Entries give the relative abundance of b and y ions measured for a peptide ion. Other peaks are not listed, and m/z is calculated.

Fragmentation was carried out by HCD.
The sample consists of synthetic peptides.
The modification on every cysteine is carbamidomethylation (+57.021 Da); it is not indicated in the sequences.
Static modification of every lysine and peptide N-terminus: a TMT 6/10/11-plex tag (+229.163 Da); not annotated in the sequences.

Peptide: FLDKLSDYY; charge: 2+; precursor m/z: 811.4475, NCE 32
[345.145,1] (y2)
[377.239,8] (b1)
[481.807,6] (b4++)
[490.323,5] (b2)
[538.349,7] (b5++)
[581.865,6] (b6++)
[605.350,24] (b3)
[639.379,100] (b7++)
[720.911,16] (b8++)
[1017.545,16] (y6)
[1132.572,5] (y7)
[1245.656,7] (y8)
[1277.751,1] (b7)

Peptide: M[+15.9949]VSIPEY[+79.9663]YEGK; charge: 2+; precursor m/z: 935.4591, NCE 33
[376.276,25] (y1)
[377.206,45] (b1)
[433.297,73] (y2)
[476.274,27] (b2)
[562.340,17] (y3)
[563.306,53] (b3)
[597.768,10] (y7++)
[654.310,1] (y8++)
[676.390,63] (b4)
[725.403,13] (y4)
[902.485,3] (b6)
[968.433,10] (y5)
[1145.515,1] (b7)
[1194.528,100] (y7)
[1307.612,10] (y8)
[1394.644,13] (y9)
[1437.621,2] (b9)
[1493.713,7] (y10)

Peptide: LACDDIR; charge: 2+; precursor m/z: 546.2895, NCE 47
[175.119,53] (y1)
[288.203,100] (y2)
[343.254,18] (b1)
[403.230,6] (y3)
[414.291,11] (b2)
[574.322,3] (b3)
[689.349,7] (b4)
[749.325,2] (y6)
[804.376,9] (b5)

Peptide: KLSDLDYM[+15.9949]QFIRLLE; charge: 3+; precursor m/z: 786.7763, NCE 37
[148.060,4] (y1)
[261.145,4] (y2)
[294.218,9] (b1++)
[350.760,7] (b2++)
[394.276,8] (b3++)
[451.789,98] (b4++)
[508.331,8] (b5++)
[530.330,10] (y4)
[565.845,100] (b6++)
[587.428,4] (b1)
[643.414,5] (y5)
[647.376,21] (b7++)
[720.894,7] (b8++)
[784.923,7] (b9++)
[790.482,11] (y6)
[858.458,2] (b10++)
[918.541,9] (y7)
[1130.682,5] (b6)
[1228.639,2] (y9)
[1293.745,2] (b7)

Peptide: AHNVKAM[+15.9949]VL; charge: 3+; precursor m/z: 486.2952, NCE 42
[132.102,3] (y1)
[219.637,30] (b2++)
[231.170,10] (y2)
[276.658,100] (b3++)
[301.207,25] (b1)
[326.192,20] (b4++)
[438.266,66] (b2)
[504.821,25] (b5++)
[540.340,26] (b6++)
[552.309,27] (b3)
[613.858,3] (b7++)
[651.378,6] (b4)

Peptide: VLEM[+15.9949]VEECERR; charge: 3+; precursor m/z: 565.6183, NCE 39
[166.114,100] (y2++)
[175.119,77] (y1)
[230.635,4] (y3++)
[310.650,36] (y4++)
[329.239,43] (b1)
[331.220,13] (y2)
[375.172,39] (y5++)
[439.693,7] (y6++)
[442.323,44] (b2)
[460.263,2] (y3)
[489.227,10] (y7++)
[571.365,79] (b3)
[620.293,5] (y4)
[718.401,13] (b4)
[749.336,3] (y5)
[817.469,2] (b5)
[878.378,3] (y6)
[977.447,1] (y7)

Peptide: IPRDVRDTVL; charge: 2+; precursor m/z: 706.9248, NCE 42
[132.102,5] (y1)
[231.170,13] (y2)
[343.254,98] (b1)
[409.224,1] (y7++)
[440.307,2] (b2)
[483.806,21] (b6++)
[535.801,21] (y9++)
[541.319,25] (b7++)
[591.843,8] (b8++)
[596.408,11] (b3)
[603.346,5] (y5)
[641.377,12] (b9++)
[702.414,100] (y6)
[711.435,55] (b4)
[810.503,5] (b5)
[817.441,9] (y7)
[1070.595,8] (y9)

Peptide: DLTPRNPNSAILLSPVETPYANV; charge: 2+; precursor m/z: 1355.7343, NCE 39
[232.129,20] (y2)
[303.166,16] (y3)
[345.197,69] (b1)
[458.281,37] (b2)
[466.230,12] (y4)
[559.329,53] (b3)
[563.282,69] (y5)
[664.330,12] (y6)
[704.891,96] (b11++)
[761.433,100] (b12++)
[812.483,13] (b5)
[817.975,45] (b13++)
[861.491,35] (b14++)
[926.526,15] (b6)
[959.552,4] (b16++)
[1023.578,4] (b7)
[1024.073,5] (b17++)
[1295.691,11] (b10)
[1408.775,11] (b11)
[1521.859,8] (b12)
[1634.943,7] (b13)
[1721.975,7] (b14)